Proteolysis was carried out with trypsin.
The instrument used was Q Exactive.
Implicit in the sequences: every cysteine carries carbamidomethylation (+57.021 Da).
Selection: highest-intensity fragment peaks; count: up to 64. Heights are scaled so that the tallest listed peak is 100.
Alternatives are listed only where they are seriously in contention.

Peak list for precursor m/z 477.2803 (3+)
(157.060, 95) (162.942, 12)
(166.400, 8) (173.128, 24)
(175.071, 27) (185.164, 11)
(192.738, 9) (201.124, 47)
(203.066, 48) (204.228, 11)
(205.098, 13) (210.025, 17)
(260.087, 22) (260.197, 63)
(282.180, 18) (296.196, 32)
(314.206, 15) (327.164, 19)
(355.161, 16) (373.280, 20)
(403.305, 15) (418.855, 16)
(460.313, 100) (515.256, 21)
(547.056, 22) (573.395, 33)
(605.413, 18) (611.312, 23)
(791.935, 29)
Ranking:
1. SDGIKQEVLSLIK (0.99)
Mods: none
Elemental formula: C63H112N16O21
Calculated mass: 1428.8188 Da
Precursor mass error: +0.2 ppm
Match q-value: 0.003
Cleavage: one end was not made by the enzyme
Annotated peaks: 460.313 = y4+, 260.197 = y2+, 203.066 = b2+, 201.124 = int(LS), 573.395 = y5+, 296.196 = int(LSL-H2O), 175.071 = a2+, 173.128 = int(LS-CO), 611.312 = b6-H2O+, 260.087 = b3+, 373.280 = y3+, 355.161 = b4-H2O+, 314.206 = int(LSL)